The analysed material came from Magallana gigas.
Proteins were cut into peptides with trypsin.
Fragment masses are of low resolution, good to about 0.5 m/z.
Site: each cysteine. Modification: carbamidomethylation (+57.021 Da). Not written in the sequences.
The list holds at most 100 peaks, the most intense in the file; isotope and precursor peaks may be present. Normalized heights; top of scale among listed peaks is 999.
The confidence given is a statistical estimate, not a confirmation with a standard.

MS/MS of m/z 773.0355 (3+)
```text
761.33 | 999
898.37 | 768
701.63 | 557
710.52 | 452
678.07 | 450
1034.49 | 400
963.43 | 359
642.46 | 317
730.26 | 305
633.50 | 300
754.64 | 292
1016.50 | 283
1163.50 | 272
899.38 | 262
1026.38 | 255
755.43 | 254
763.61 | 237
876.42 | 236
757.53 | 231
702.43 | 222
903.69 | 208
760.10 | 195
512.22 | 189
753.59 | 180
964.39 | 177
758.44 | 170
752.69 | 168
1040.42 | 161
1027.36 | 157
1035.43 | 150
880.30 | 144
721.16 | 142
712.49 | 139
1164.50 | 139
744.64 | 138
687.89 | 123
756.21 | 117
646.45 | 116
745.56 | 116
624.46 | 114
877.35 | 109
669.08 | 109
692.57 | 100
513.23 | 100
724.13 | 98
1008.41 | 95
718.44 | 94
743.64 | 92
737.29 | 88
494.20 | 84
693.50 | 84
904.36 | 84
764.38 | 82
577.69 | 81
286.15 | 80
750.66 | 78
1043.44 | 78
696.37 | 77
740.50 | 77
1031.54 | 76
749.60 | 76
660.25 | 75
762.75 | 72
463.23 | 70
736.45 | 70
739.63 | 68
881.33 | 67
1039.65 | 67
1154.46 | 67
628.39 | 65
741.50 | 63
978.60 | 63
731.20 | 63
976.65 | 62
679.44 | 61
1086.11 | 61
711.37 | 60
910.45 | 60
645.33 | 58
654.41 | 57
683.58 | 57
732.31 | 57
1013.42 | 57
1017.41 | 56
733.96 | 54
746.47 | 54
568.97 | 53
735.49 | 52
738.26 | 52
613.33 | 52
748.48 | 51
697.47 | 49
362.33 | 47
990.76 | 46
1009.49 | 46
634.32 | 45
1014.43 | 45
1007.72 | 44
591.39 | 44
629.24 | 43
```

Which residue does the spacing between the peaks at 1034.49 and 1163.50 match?
Gap of 129.01 observed, consistent with residue mass 129.04 for glutamate (E).

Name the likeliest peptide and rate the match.
ERPEPSSDQKEASTPSQTSQK (0.99)

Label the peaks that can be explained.
y4 at 463.23 | y8 at 876.42 | y9 +S at 963.43 | y10 +A at 1034.49 | y11 +E at 1163.50 | y12 2+ +K at 646.45 | y13 2+ +Q at 710.52 | y17 2+ at 903.69 | y20 3+ +RPE at 730.26 | b2 +ER at 286.15 | b4 +PE at 512.22 | b6 +PS at 696.37 | b8 +SD at 898.37 | b9 +Q at 1026.38 | b10 +K at 1154.46 | b10 2+ at 577.69 | b11 2+ +E at 642.46 | b13 2+ +AS at 721.16 | b18 2+ at 978.60 | y6-H2O at 660.25 | b4-H2O at 494.20 | b8-H2O at 880.30 | b9-H2O at 1008.41 | b11-H2O 2+ at 633.50 | b13-H2O 2+ at 712.49 | b12 2+ or y19 3+ at 678.07 | y19 2+ or y10-H2O at 1016.50 | y8 13C at 877.35 | b8 13C at 899.38 | y9 13C at 964.39 | b9-H2O 13C at 1009.49 | b9 13C at 1027.36 | y10 13C at 1035.43 | y11 13C at 1164.50

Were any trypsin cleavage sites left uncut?
1; cleavage was missed after K10.

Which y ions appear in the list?
y4, y8, y9, y10, y11, y12, y13, y17 and y20.